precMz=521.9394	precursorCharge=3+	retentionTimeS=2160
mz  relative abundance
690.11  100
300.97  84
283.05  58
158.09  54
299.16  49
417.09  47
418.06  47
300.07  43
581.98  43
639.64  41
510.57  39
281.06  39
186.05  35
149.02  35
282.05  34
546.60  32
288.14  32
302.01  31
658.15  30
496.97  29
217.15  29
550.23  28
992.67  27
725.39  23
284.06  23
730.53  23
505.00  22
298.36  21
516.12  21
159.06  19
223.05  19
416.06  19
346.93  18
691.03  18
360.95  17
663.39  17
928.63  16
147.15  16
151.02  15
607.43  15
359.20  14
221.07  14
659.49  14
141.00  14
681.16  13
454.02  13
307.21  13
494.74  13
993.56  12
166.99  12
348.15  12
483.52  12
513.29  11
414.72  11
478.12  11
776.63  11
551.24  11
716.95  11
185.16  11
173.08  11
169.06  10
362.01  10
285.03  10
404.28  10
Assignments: 147.15 y_1 | 550.23 y_4 | 663.39 y_5 | 776.63 y_6 | 992.67 y_8 | 496.97 y_8^2 | 546.60 y_9^2 | 581.98 y_10^2 | 639.64 y_11^2 | 690.11 y_12^2 | 725.39 y_13^2 | 186.05 b_2 | 169.06 b_2-NH3 | 158.09 a_2 | 516.12 precursor-H2O^3 | 551.24 y_4 isotope | 993.56 y_8 isotope
Candidate peptides: {"NATDAVTDLLKQM[Oxidation]K": "very strong"}
Monoisotopic mass: 1562.7974 Da
Error: -0.7 ppm
Explained intensity: 32%
Source protein: cellulase (Ccel_2017, B8I3M0)
Order not fixed by the main ion series: T7-D8, K11-M13

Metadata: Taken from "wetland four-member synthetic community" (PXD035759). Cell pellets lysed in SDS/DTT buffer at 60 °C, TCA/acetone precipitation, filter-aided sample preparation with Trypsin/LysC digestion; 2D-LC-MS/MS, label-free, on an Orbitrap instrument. Proteins were proteolysed with trypsin. The instrument was LTQ Orbitrap Elite, and the fragmentation method was HCD. The fragment scans are low resolution (about ±0.5 m/z).